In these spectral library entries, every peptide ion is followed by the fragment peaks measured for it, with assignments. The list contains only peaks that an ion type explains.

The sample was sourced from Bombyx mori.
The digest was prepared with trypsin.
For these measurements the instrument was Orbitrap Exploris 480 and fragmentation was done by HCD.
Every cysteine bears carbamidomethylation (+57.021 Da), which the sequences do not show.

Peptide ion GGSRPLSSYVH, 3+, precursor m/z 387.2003
```text
[156.077,100] [y1]
[136.076,20] [imm(Y)]
[255.146,18] [y2]
[358.180,13] [b4]
[228.122,13] [b5 2+]
[540.328,8] [a6]
[505.243,7] [y4]
[592.272,7] [y5]
[201.124,7] [internal-LS]
[301.163,6] [internal-GSR]
[418.208,6] [y3]
[568.321,6] [b6]
[223.109,5] [internal-SY-CO]
[244.141,4] [internal-SR]
[219.117,4] [b5-H2O 2+]
[237.133,4] [y2-H2O]
[251.104,3] [internal-SY]
```
P(correct): 0.99